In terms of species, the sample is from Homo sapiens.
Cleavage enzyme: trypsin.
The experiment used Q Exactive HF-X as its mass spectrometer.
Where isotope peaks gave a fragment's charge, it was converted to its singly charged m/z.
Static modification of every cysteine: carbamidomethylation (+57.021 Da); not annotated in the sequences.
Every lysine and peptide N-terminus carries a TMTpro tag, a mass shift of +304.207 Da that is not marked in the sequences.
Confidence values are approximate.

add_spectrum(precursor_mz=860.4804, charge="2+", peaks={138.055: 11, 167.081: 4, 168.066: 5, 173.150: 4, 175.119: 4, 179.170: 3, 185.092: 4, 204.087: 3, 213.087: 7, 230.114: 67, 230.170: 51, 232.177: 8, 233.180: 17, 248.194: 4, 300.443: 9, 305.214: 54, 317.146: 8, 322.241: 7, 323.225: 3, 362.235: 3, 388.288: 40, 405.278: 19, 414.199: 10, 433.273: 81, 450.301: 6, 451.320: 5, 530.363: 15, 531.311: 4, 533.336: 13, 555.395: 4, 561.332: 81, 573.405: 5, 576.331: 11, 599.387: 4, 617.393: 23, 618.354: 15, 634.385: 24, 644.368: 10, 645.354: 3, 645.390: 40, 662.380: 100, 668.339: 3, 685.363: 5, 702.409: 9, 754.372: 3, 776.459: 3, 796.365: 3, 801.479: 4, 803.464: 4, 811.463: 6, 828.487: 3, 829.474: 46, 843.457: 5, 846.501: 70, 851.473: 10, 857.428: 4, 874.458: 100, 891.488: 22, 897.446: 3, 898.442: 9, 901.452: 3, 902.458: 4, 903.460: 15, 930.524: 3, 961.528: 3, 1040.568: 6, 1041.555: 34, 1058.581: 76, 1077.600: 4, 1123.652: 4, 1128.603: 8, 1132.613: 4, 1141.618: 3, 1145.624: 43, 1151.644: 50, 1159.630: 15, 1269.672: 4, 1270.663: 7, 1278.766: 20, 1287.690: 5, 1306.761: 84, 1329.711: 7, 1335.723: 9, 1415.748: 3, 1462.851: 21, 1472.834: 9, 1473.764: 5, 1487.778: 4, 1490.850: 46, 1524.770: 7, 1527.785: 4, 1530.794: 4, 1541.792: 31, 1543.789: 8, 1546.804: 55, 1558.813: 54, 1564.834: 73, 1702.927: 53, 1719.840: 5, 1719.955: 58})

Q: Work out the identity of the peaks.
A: 230.114 = y2 +PN, 317.146 = y3 +S, 414.199 = y4 +P, 846.501 = y5 +K, 961.528 = y6 +D, 1058.581 = y7 +P, 1159.630 = y8 +T, 1287.690 = y9 +Q, 433.273 = b1 +Q, 561.332 = b2 +Q, 662.380 = b3 +T, 874.458 = b5 +PD, 1306.761 = b6 +K, 702.409 = b7 2+ +P, 1490.850 = b8 +S, 213.087 = y2-NH3, 828.487 = y5-H2O, 829.474 = y5-NH3, 1040.568 = y7-H2O, 1041.555 = y7-NH3, 1141.618 = y8-H2O, 1269.672 = y9-H2O, 1270.663 = y9-NH3, 644.368 = b3-H2O, 645.354 = b3-NH3, 857.428 = b5-NH3, 1472.834 = b8-H2O, 405.278 = a1, 533.336 = a2, 634.385 = a3, 1278.766 = a6, 1462.851 = a8, 851.473 = parent-H2O 2+, 1719.955 = parent, 167.081 = int PS-H2O, 185.092 = int PS, 530.363 = int KP, 599.387 = int KPS-H2O, 617.393 = int KPS, 645.390 = int PDK, 305.214 = intact tag

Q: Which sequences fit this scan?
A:
  QQTPDKPSPN	0.99